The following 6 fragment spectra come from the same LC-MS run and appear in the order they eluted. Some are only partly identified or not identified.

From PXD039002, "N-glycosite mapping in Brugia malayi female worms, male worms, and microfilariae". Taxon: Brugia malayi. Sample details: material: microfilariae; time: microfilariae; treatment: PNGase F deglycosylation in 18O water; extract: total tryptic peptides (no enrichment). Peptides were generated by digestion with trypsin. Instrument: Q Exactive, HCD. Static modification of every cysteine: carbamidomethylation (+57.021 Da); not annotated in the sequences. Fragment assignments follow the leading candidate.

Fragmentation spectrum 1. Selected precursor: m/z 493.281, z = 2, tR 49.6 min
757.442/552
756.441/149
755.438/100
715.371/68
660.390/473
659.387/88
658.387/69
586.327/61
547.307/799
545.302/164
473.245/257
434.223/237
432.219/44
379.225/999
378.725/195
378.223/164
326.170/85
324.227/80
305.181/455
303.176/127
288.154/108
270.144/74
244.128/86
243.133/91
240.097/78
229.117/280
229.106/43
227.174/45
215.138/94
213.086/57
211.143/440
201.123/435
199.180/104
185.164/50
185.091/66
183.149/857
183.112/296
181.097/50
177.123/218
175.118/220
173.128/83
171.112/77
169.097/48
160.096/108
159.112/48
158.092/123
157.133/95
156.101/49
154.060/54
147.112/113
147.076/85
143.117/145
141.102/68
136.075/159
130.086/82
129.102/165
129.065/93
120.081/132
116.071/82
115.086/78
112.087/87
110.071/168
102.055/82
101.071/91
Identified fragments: 175.118 = y1+ +R, 303.176 = y2+ +Q, 432.219 = y3+ +E, 545.302 = y4+ +L, 658.387 = y5+ +L, 755.438 = y6+ +P, 378.223 = y6++, 229.117 = b2+ +LD, 326.170 = b3+ +P, 158.092 = y1-NH3+, 201.123 = a2+, 101.071 = imm Q, 102.055 = imm E, 112.087 = imm R-NH3, 378.725 = y6++ iso1, 379.225 = y6++ iso2, 659.387 = y5+ iso1, 660.390 = y5+ iso2, 756.441 = y6+ iso1, 757.442 = y6+ iso2
Proposed peptides:
- LDPLLEQR isolated at M+2 (99%)
Matched intensity: 41%; Residues whose order the peaks leave open: L1-D2

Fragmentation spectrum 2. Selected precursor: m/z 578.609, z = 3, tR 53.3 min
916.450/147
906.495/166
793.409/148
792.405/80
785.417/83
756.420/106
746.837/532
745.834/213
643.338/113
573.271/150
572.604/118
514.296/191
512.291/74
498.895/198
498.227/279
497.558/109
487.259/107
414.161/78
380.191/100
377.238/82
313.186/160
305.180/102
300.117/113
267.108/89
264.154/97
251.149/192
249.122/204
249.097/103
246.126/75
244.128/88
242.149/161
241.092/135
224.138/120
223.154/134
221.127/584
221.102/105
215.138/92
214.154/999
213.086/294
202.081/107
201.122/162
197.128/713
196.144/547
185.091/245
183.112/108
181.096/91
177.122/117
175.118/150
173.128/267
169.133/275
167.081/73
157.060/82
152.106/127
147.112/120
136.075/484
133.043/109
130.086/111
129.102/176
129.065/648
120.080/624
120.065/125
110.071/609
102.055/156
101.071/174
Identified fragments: no assignments
Proposed peptides: no confident match

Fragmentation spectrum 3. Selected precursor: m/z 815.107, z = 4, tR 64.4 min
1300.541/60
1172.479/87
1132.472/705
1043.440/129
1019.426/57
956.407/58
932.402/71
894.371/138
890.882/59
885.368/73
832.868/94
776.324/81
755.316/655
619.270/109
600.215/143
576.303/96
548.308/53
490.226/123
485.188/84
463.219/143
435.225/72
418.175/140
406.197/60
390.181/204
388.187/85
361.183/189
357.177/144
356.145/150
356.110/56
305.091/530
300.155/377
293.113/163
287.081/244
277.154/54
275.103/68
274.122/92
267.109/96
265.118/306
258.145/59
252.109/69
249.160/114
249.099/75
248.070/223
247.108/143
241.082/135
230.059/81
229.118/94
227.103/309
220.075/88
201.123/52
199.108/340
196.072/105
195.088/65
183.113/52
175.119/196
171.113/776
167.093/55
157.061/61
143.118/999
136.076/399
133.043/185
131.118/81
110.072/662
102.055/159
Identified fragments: 175.119 = y1+ +R, 361.183 = y3+ +GE, 490.226 = y4+ +E, 619.270 = y5+ +E, 885.368 = y7+ +EH, 956.407 = y8+ +A, 1043.440 = y9+ +S, 1172.479 = y10+ +E, 1300.541 = y11+ +Q, 776.324 = y14++ +GGH, 832.868 = y15++ +L, 1019.426 = y18++ +EED, 1132.472 = y20++ +PE, 755.316 = y20+++, 894.371 = y24+++, 171.113 = b2+ +AV, 300.155 = b3+ +E, 463.219 = b4+ +Y, 576.303 = b5+ +L, 143.118 = a2+, 435.225 = a4+, 548.308 = a5+, 167.093 = int(GH-CO), 195.088 = int(GH), 199.108 = int(PE-CO), 201.123 = int(VE-CO), 220.075 = int(CS-CO), 227.103 = int(PE), 229.118 = int(VE), 230.059 = int(CS-H2O), 248.070 = int(CS), 249.099 = int(EH-H2O), 249.160 = int(YL-CO), 252.109 = int(GGH), 258.145 = int(SGI), 265.118 = int(EY-CO), 267.109 = int(EH), 274.122 = int(LC), 275.103 = int(EY-H2O), 277.154 = int(YL), 287.081 = int(CSG-H2O), 293.113 = int(EY), 305.091 = int(CSG), 356.145 = int(PEE), 388.187 = int(EYL-H2O), 406.197 = int(EYL), 418.175 = int(LCSG), 485.188 = int(PEEE), 600.215 = int(PEEED), 102.055 = imm E, 110.072 = imm H, 133.043 = imm C(cam), 136.076 = imm Y
Proposed peptides:
- AVEYLCSGIPEEEDLGGHQESAEHEEGER isolated at M+1 (99%)
Matched intensity: 90%; Residues whose order the peaks leave open: A1-V2, C6-I9, P10-E11, E12-D14, G16-H18, E23-H24, G27-E28

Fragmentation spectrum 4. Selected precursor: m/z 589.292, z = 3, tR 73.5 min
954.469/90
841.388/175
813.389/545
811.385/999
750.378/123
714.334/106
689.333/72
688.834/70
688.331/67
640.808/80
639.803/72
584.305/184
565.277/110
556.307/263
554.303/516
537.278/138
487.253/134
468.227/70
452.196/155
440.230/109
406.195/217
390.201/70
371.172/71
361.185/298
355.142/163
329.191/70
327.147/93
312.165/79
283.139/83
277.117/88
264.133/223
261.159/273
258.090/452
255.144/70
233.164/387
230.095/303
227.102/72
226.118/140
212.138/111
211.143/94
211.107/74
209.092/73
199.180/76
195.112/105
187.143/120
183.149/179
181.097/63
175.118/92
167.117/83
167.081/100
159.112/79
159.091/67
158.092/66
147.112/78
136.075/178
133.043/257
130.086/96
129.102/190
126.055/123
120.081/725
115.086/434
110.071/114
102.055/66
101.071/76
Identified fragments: 175.118 = y1+ +R, 329.191 = y3+ +GP, 554.303 = y5+ +PQ, 714.334 = y6+ +C, 811.385 = y7+ +P, 406.195 = y7++, 639.803 = y11++, 688.331 = y12++ +P, 261.159 = b2+ +IF, 390.201 = b3+ +E, 487.253 = b4+ +P, 584.305 = b5+ +P, 841.388 = b7+ +PC, 954.469 = b8+ +L, 158.092 = y1-NH3+, 255.144 = y2-NH3+, 312.165 = y3-NH3+, 537.278 = y5-NH3+, 233.164 = a2+, 556.307 = a5+, 813.389 = a7+, 167.117 = int(PP-CO), 183.149 = int(LP-CO), 195.112 = int(PP), 209.092 = int(EP-H2O), 211.143 = int(LP), 226.118 = int(PQ), 227.102 = int(EP), 230.095 = int(PC-CO), 258.090 = int(PC), 277.117 = int(FE), 283.139 = int(PQG), 355.142 = int(PPC), 371.172 = int(PCL), 452.196 = int(PPPC), 468.227 = int(PPCL), 565.277 = int(PPPCL), 101.071 = imm Q, 102.055 = imm E, 120.081 = imm F, 133.043 = imm C(cam), 688.834 = y12++ iso1, 689.333 = y12++ iso2
Proposed peptides:
- IFEPPPCLPCPQGPR isolated at M+1 (99%)
Matched intensity: 74%; Residues whose order the peaks leave open: I1-F2, P6-C7, P11-Q12, G13-P14

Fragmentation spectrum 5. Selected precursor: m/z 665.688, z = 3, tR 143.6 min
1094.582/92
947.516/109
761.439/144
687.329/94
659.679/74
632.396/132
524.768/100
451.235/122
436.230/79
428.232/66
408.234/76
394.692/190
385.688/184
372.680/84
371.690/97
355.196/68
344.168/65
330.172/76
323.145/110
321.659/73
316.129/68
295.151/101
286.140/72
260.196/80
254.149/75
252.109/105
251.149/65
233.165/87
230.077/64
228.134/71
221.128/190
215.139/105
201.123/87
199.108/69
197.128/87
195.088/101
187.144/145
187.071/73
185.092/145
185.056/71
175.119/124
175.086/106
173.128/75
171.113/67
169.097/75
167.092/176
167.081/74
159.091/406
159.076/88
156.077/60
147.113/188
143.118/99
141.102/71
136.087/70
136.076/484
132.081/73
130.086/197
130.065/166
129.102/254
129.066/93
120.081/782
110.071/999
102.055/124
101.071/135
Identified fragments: 147.113 = y1+ +K, 260.196 = y2+ +I, 632.396 = y6+, 761.439 = y7+ +E, 947.516 = y8+ +W, 1094.582 = y9+ +F, 129.066 = b2+ +AG, 323.145 = b4+ +GH, 436.230 = b5+ +I, 687.329 = b7+ +NH, 344.168 = b7++, 394.692 = b8++ +T, 451.235 = b9++ +L, 524.768 = b10++ +F, 129.102 = y1-H2O+, 130.086 = y1-NH3+, 385.688 = b8-H2O++, 101.071 = a2+, 295.151 = a4+, 408.234 = a5+, 659.679 = precursor-H2O+++, 143.118 = int(GL-CO), 159.076 = int(EG-CO), 167.092 = int(GH-CO), 171.113 = int(GL), 187.071 = int(EG), 187.144 = int(TL-CO), 195.088 = int(GH), 197.128 = int(TL-H2O), 215.139 = int(TL), 228.134 = int(IN), 251.149 = int(HI), 252.109 = int(NH), 316.129 = int(WE), 102.055 = imm E, 110.071 = imm H, 120.081 = imm F, 159.091 = imm W
Proposed peptides:
- AGGHINHTLFWEGLTTIK (99%)
Matched intensity: 70%; Residues whose order the peaks leave open: A1-G2, G3-H4, N6-H7, G13-T16

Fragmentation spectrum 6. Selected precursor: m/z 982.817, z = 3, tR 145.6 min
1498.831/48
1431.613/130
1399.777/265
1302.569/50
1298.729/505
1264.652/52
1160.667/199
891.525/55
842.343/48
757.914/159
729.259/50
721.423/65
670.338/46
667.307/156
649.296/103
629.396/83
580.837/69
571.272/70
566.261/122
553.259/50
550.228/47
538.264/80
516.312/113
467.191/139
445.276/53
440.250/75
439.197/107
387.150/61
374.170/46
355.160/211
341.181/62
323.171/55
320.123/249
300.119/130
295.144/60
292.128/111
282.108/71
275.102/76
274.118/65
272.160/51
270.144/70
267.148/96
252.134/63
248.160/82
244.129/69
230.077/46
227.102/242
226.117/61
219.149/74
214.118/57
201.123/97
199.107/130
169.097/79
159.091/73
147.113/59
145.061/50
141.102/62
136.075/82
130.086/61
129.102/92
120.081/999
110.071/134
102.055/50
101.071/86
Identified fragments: 147.113 = y1+ +K, 248.160 = y2+ +T, 721.423 = y6+, 891.525 = y8+ +AV, 1160.667 = y11+ +PAT, 580.837 = y11++, 757.914 = y14++ +PEQ, 729.259 = b6+, 842.343 = b7+ +I, 1302.569 = b11+, 1431.613 = b12+ +E, 129.102 = y1-H2O+, 130.086 = y1-NH3+, 226.117 = int(ATA-H2O), 244.129 = int(ATA), 252.134 = int(PAT-H2O), 270.144 = int(PAT), 272.160 = int(TAV), 341.181 = int(PATA), 355.160 = int(PEQ), 440.250 = int(PATAV), 101.071 = imm Q, 102.055 = imm E, 110.071 = imm H, 120.081 = imm F
Proposed peptides:
- TDNTCHIFAELEPEQPATAVVNFITK isolated at M+1 (90%)
Matched intensity: 43%; Residues whose order the peaks leave open: T1-H6, F8-L11, P13-Q15, P16-T18, A19-V20, V21-I24